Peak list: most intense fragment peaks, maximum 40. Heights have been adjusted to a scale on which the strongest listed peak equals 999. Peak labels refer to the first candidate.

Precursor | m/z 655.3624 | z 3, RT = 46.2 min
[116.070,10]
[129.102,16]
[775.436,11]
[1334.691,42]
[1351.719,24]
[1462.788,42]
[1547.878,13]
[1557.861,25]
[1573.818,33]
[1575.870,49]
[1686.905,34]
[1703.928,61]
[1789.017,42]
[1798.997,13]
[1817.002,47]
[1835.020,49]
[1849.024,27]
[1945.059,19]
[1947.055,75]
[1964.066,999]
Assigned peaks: 1835.02 y15 | 1334.69 b11 | 1462.79 b12 +K | 1575.87 b13 +I | 1703.93 b14 +Q | 1817.00 b15 +L | 1557.86 b13-H2O | 1686.91 b14-NH3 | 1799.00 b15-H2O | 1547.88 a13 | 1789.02 a15 | 1964.07 precursor
Interpretation: EQRGGRVFIYQKIQLE
Reliability: 0.90
Modifications: none
Formula: C88H142N26O25
Calculated monoisotopic mass: 1963.0639 Da
Error: +0.7 ppm
Bonds covered: 6 of 15
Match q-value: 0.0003
Observed mass: 1963.065 Da
Residues whose order the peaks leave open: Q2-Q11

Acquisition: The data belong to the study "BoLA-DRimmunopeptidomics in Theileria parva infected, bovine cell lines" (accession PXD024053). Sample: Bos taurus. Immunopeptidomics of Theileria parva-infected bovine lymphocyte cell lines with defined BoLA genotypes, to identify parasite peptides presented by BoLA-I and BoLA-DR as candidate T-cell antigens. These runs hold BoLA-DR (ILA-21) eluted peptides from individual cell lines, split into pooled odd and even HPLC fractions. No digest: the peptides were measured without adding a protease.